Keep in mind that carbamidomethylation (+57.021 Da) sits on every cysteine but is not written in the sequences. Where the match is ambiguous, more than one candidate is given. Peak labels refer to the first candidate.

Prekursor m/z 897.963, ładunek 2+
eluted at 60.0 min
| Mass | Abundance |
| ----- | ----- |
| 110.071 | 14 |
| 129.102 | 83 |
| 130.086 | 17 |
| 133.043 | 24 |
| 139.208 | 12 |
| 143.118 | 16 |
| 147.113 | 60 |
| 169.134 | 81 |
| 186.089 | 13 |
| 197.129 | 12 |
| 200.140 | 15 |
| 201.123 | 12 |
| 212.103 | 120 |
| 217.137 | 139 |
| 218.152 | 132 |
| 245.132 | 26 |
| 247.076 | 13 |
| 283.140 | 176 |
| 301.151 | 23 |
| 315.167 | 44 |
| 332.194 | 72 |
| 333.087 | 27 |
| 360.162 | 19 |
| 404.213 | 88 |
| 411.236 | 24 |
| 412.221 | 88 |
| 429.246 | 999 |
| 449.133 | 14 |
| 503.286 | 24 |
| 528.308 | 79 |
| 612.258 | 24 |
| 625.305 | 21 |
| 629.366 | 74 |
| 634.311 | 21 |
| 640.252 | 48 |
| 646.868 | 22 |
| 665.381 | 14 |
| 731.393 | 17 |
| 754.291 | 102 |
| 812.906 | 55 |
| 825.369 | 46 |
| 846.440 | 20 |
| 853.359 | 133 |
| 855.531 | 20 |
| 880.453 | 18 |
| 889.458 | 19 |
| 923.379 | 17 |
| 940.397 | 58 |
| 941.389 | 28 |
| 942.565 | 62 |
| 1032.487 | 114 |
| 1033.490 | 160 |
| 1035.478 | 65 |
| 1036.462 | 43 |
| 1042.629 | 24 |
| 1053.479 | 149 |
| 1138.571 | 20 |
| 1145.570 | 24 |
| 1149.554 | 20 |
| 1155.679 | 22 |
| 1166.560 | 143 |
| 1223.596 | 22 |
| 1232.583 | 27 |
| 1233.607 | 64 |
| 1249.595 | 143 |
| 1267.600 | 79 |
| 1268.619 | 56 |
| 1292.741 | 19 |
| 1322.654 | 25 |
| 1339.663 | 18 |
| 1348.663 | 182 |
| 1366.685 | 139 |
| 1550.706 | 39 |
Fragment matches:
| m/z | ion |
|---|---|
| 110.071 | imm(H) |
| 129.102 | y1-H2O |
| 130.086 | y1-NH3 |
| 133.043 | imm(C(cam)) |
| 143.118 | a2 |
| 147.113 | y1 |
| 169.134 | int. VP-CO |
| 186.089 | int. NA |
| 197.129 | int. VP |
| 200.140 | y2-H2O |
| 201.123 | y2-NH3 |
| 212.103 | int. PN |
| 218.152 | y2 |
| 283.140 | int. PNA |
| 301.151 | int. NVS |
| 315.167 | y3-NH3 |
| 332.194 | y3 |
| 333.087 | int. CGD |
| 411.236 | y4-H2O |
| 412.221 | y4-NH3 |
| 429.246 | y4 |
| 528.308 | y5 |
| 612.258 | a6 |
| 625.305 | b12-H2O 2+ |
| 629.366 | y6 |
| 634.311 | b12 2+ |
| 640.252 | b6 |
| 646.868 | y12 2+ |
| 754.291 | b7 |
| 812.906 | y15 2+ |
| 825.369 | a8 |
| 853.359 | b8 |
| 855.531 | y8 |
| 889.458 | p-NH3 2+ |
| 923.379 | b9-NH3 |
| 940.397 | b9 |
| 942.565 | y9 |
| 1035.478 | b10-H2O |
| 1036.462 | b10-NH3 |
| 1053.479 | b10 |
| 1138.571 | a11 |
| 1149.554 | b11-NH3 |
| 1155.679 | y11 |
| 1166.560 | b11 |
| 1249.595 | b12-H2O |
| 1267.600 | b12 |
| 1292.741 | y12 |
| 1348.663 | b13-H2O |
| 1366.685 | b13 |
Rank 1: GLCGDHNVSLITVPNAK
Probability: 99%
Elemental formula: C76H127N23O25S
Bonds covered: 13 of 16
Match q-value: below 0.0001
From protein: 40S ribosomal protein S12 (LOC101257841, A0A3Q7JAB8)
Taxon: Solanum lycopersicum
Observed mass: 1793.911 Da
Residues whose order the peaks leave open: G1-L2, C3-D5
Likely co-fragmented peptide: IMDSDSIGEDDIVGEAK (2+, m/z 897.41): b2 245.132, b3 360.162, y4 404.213, y5 503.286, y7 731.393, y10 1032.487, y11 1145.570

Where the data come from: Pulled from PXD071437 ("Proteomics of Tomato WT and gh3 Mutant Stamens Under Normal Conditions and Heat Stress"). The sample was obtained from Solanum lycopersicum. Digestion of the proteins employed trypsin. Acquired on Q Exactive.